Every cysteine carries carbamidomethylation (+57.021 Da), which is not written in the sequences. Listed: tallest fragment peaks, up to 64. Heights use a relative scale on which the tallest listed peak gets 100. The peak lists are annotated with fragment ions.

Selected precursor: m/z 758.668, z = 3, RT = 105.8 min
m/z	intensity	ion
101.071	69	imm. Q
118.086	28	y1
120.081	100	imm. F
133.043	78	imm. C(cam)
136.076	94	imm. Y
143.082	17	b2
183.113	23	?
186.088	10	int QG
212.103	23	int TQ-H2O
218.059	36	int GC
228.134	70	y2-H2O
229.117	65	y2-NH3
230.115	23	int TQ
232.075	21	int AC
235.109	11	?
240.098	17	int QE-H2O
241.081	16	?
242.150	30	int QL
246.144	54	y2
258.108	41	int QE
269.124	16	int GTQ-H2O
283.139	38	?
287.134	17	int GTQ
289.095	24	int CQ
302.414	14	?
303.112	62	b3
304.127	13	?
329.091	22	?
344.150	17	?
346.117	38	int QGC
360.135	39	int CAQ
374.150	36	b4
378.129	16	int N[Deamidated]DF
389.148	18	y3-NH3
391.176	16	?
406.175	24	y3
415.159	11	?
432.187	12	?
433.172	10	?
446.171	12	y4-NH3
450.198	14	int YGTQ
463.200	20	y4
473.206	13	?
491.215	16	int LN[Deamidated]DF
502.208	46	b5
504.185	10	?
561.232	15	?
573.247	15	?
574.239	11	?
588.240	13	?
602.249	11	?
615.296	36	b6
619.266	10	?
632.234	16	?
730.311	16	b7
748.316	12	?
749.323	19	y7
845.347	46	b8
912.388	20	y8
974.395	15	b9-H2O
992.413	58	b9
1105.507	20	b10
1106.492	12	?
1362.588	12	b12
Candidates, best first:
* AACAQLN[Deamidated]DFLQEYGTQGCQV [98%]
Molecular formula: C95H144N26O35S2; Monoisotopic mass: 2272.9729 Da; Precursor neutral mass: 2272.982 Da; Residues the ladder does not order: Q11-E12, G14-Q16

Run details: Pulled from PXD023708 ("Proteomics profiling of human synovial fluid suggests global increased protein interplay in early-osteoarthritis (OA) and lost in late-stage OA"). The sample under study is from Homo sapiens. Sample conditions: material: synovial fluid; clinical group: knee osteoarthritis. The protease here was trypsin. The fragmentation method was HCD, and the measurements were made on Q Exactive HF-X.